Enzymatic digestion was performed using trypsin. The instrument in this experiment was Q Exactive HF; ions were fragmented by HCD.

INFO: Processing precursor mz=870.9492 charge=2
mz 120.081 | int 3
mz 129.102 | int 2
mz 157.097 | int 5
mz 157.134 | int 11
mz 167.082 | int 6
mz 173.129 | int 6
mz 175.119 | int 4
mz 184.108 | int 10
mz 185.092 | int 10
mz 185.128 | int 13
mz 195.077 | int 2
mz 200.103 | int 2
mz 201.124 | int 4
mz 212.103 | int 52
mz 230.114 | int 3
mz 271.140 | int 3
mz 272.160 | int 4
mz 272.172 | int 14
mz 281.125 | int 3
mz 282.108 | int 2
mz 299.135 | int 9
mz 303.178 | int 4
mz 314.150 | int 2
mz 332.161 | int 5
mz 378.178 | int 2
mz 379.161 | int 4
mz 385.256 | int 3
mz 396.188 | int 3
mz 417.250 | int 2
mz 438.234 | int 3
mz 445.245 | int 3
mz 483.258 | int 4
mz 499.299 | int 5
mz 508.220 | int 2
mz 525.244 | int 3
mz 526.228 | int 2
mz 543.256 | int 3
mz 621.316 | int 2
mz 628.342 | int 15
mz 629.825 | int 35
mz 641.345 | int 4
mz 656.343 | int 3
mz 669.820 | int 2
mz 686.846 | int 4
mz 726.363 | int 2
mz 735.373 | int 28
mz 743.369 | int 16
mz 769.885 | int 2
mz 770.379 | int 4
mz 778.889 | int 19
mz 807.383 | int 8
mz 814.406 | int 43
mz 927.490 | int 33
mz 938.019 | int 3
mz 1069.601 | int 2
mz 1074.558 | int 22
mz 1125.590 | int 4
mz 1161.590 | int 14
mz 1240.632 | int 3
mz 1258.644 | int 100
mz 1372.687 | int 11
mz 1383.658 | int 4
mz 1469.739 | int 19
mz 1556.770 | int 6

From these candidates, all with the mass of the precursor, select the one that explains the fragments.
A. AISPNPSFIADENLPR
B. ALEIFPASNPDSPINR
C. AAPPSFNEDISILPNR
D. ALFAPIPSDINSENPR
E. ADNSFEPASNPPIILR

AISPNPSFIADENLPR (A). b and y ions matched: 21 for A, 5 for B, 2 for C, 7 for D and 1 for E.

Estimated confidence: 99%
Labelled peaks:
120.081	immonium F
157.097	internal-SP-CO
157.134	a2
167.082	internal-SP-H2O
173.129	internal-IS-CO
175.119	y1
184.108	internal-PN-CO
185.092	internal-SP
185.128	b2
201.124	internal-IS
212.103	internal-PN
272.160	b3
272.172	y2
281.125	internal-SPN-H2O
299.135	internal-SPN
314.150	internal-PSF-H2O
332.161	internal-PSF
385.256	y3
396.188	internal-SPNP
445.245	internal-PSFI
483.258	b5
499.299	y4
543.256	internal-PNPSF
621.316	y11-NH3^2+
628.342	y5
629.825	y11^2+
656.343	internal-PNPSFI
686.846	y12^2+
726.363	y13-H2O^2+
735.373	y13^2+
743.369	y6
769.885	y14-H2O^2+
770.379	y14-NH3^2+
778.889	y14^2+
814.406	b8
927.490	b9
1074.558	y9
1161.590	y10
1240.632	y11-H2O
1258.644	y11
1372.687	y12
1469.739	b14
1556.770	y14